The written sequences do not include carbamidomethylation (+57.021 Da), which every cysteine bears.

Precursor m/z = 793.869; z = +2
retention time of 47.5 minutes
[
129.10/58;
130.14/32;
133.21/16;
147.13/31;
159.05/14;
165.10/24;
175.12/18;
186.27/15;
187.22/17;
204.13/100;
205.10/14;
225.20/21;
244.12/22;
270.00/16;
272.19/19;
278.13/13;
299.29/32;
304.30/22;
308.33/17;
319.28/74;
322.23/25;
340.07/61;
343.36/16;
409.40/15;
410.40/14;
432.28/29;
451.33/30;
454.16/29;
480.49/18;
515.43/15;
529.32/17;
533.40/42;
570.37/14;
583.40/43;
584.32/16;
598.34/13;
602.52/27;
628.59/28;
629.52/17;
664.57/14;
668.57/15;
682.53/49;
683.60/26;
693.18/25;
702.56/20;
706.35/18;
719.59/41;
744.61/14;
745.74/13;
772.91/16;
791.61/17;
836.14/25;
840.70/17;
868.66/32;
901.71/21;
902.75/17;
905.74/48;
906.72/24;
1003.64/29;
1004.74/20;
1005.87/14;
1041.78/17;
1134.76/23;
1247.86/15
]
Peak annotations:
204.13	y2
319.28	y3
340.07	b3
129.10	y1-18
682.53	b6
905.74	y7
583.40	b5
533.40	y5
719.59	y6
868.66	b7
147.13	y1
454.16	b4
432.28	y4
683.60	b6+i
322.23	b3-18
693.18	y11(2+)
906.72	y7+i
175.12	a2
187.22	y2-17
584.32	b5+i
1247.86	y10
186.27	y2-18
515.43	y5-18
159.05	imm W
Best candidate: DSHNEVWWTIDGK (99%)
Modified residues: none; Elemental formula: C71H99N19O23; Monoisotopic mass: 1585.7161 Da; Explained intensity: 53%; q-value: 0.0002; Protein match: Interleukin-1 receptor accessory protein (IL1RAP, A0A0B8RVT3); Residues: 275-287; Neutral mass: 1585.723 Da; Residues whose order the peaks leave open: D1-S2

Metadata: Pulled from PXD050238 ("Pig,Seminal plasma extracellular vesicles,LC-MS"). Sample species: Sus scrofa domesticus. Recorded for this sample: strain: Yorkshire; material: seminal plasma extracellular vesicles; extract: ultracentrifugation-isolated vesicles, urea lysis, FASP trypsin digest. Proteins were digested with trypsin. Fragmentation by HCD; spectra measured on Orbitrap Fusion. The fragment scans are low resolution (about ±0.5 m/z).